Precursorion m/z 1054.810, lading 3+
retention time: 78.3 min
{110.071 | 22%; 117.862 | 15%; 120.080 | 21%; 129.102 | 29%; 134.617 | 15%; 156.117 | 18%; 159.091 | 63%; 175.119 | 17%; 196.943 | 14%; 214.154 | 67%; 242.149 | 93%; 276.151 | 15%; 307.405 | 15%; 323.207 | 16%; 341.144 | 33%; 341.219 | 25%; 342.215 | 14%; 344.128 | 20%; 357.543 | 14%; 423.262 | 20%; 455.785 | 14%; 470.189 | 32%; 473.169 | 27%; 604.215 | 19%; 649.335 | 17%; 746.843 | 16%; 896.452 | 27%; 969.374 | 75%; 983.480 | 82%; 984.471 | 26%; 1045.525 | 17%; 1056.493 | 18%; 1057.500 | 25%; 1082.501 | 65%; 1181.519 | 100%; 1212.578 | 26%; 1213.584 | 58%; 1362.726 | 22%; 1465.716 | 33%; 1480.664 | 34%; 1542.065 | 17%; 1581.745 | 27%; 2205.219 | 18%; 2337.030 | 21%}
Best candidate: C[Pyro-carbamidomethyl]SLEMIDHIVGNQPDQEMVSASEWYLK (possible, 40%)
Peak identities: y3 at 423.26, y7 at 896.45, y8 at 983.48, y10 at 1213.58, b3 at 344.13, b4 at 473.17, b5 at 604.22, b8 at 969.37, b10 at 1181.52, b13 at 1480.66, y1-H2O at 129.10, int QPD at 341.14, int PDQE at 470.19, immonium H at 110.07, immonium W at 159.09

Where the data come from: Taxonomy: Homo sapiens. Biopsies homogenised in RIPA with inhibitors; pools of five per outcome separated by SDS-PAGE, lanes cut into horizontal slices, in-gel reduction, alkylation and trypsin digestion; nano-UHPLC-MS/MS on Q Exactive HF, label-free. The sample: run type: fraction series; material: kidney cortex biopsy, pooled; fraction: gel slice 15. Proteins were cut into peptides with trypsin. MS instrument: Q Exactive HF.